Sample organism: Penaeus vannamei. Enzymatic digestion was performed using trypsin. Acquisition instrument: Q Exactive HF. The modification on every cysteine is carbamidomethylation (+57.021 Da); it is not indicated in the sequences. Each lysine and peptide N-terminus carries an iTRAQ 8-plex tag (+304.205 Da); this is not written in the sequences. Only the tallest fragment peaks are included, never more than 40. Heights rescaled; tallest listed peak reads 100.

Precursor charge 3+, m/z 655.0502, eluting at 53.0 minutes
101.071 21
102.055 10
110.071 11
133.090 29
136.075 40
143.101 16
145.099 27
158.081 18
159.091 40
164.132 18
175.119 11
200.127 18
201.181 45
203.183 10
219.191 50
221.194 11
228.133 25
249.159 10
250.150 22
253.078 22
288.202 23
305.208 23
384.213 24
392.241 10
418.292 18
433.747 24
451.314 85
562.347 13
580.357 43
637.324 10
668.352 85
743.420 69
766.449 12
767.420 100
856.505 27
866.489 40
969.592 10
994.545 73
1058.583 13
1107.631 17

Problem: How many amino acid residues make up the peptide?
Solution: The peptide is 11 residues long.

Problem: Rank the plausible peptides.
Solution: SFEVVQIIYEK
Estimated confidence: 0.99
Close rivals: nothing close

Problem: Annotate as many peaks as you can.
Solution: immonium Q (101.071); immonium E (102.055); immonium Y (136.075); int. VQ (228.133); whole tag (305.208); b1 (392.241); y1 (451.314); y2-18 (562.347); y2 (580.357); b3 (668.352); y3 (743.420); b4 (767.420); y4 (856.505); b5 (866.489); y5 (969.592); b6 (994.545); b7 (1107.631)

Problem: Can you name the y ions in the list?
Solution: y1, y2, y3, y4 and y5.